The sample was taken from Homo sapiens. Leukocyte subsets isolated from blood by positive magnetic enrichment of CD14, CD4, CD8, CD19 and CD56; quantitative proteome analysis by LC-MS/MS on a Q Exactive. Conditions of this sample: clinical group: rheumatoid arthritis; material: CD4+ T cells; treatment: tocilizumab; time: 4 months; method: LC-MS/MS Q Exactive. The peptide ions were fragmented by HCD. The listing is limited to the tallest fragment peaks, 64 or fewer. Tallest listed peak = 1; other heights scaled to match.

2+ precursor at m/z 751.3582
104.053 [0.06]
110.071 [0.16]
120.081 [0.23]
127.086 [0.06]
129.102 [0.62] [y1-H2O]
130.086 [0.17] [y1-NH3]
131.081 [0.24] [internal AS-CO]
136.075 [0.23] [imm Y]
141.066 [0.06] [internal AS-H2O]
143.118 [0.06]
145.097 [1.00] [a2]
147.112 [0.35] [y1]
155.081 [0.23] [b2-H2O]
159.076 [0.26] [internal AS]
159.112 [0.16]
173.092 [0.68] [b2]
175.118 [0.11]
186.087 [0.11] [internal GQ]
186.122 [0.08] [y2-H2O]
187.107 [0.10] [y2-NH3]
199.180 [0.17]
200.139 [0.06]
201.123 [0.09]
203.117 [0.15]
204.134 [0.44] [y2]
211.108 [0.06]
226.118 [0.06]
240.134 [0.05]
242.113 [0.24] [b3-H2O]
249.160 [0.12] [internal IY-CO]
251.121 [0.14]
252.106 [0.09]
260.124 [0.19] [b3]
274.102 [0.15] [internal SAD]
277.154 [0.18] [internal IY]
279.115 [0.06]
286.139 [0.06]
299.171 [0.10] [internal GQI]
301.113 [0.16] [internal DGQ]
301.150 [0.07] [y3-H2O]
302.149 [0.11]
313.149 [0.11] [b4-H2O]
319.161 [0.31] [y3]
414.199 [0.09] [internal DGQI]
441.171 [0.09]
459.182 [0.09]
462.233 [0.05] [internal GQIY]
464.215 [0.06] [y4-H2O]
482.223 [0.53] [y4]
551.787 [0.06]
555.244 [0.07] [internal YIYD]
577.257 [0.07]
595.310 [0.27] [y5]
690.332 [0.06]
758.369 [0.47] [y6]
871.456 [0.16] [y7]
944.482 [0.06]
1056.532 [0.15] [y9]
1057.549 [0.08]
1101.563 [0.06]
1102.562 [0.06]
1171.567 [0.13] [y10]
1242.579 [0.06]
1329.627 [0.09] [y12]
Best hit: TASADGQIYIYDGK, probability 99%
PTMs: none
Elemental formula: C66H100N16O24
Backbone bonds with an ion: 11 of 13
Protein's organism: Homo sapiens
Stretches of unproven order: T1-A2, G6-Q7